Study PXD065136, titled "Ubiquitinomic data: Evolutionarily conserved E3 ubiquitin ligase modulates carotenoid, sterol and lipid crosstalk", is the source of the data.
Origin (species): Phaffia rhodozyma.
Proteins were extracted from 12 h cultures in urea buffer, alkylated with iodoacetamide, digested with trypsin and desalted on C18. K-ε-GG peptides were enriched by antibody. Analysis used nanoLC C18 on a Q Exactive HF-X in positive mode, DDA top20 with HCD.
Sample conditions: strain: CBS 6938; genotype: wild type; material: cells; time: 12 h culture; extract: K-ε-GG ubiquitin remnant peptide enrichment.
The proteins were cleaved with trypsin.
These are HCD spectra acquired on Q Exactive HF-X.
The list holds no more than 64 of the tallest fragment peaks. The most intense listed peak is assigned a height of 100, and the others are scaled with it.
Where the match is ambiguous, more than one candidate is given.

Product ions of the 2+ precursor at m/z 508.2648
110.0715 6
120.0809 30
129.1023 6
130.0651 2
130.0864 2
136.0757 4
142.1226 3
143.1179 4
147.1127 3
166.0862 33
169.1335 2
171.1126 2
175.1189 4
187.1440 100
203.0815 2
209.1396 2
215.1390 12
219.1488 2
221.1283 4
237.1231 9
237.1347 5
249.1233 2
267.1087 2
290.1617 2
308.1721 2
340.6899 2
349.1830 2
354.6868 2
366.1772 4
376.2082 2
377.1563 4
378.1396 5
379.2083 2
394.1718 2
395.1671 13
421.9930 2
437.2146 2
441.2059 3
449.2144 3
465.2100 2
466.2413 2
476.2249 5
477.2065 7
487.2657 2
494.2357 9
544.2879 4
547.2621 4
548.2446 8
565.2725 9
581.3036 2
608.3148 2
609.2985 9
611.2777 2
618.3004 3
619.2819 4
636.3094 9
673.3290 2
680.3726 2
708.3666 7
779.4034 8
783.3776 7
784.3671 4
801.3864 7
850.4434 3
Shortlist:
#1 TIQEHVAAF: high
Calculated mass: 1014.5134 Da | Precursor mass error: +1.6 ppm | Explained intensity: 72% | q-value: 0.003 | Source protein: ATP synthase subunit alpha (A0A0F7SX45) | Termini: one end was not made by the enzyme | Order not shown by the fragments: T1-I2
Peaks accounted for: {"immonium H": 110.07, "immonium F": 120.08, "internal VA-CO": 143.12, "y1+": 166.09, "internal VA": 171.11, "a2+": 187.14, "internal HV-CO": 209.14, "b2+": 215.14, "y2+": 237.12, "internal HV": 237.13, "internal EH": 267.11, "internal HVA": 308.17, "b6++": 354.69, "internal EHV": 366.18, "internal QEH-H2O": 377.16, "internal HVAA": 379.21, "internal QEH": 395.17, "internal EHVA": 437.21, "internal QEHV": 494.24, "y5+": 544.29, "a5+": 581.30, "b5+": 609.30, "y6+": 673.33, "a6+": 680.37, "b6+": 708.37, "b7+": 779.40, "y7-H2O+": 783.38, "y7-NH3+": 784.37, "y7+": 801.39, "b8+": 850.44}